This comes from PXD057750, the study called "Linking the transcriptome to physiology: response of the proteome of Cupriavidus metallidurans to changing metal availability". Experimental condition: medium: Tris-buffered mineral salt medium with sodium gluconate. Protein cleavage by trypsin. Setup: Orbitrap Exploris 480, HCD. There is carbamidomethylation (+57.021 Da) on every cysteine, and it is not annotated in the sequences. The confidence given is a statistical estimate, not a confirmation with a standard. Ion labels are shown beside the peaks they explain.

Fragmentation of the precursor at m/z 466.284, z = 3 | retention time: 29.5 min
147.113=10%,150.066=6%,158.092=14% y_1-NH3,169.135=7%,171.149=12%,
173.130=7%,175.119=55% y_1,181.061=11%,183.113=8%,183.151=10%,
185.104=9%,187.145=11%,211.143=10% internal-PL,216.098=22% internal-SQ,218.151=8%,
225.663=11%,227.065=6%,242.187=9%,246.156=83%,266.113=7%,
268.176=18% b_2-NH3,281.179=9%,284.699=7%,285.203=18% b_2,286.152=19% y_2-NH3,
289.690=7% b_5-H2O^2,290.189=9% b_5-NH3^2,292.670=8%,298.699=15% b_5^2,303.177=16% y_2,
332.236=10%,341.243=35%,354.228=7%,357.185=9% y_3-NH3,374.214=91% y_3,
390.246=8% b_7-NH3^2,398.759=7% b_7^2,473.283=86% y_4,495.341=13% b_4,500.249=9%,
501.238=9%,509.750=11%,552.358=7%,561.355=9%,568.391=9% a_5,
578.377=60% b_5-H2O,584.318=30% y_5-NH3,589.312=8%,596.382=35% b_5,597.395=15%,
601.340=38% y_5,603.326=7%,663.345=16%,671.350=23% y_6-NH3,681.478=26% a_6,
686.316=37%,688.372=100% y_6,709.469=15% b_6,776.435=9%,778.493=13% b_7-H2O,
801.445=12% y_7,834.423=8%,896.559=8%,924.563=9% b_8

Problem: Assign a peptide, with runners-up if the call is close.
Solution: KRPLTISQVAQR
P(correct): 0.99

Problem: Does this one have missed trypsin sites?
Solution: The number of missed sites is 1: after K1.

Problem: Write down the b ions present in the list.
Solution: b2, b4, b5, b6, b7 and b8.

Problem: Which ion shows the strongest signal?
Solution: What appears at m/z 688.372 is y_6, namely the last 6 residues (SQVAQR), charge 1+.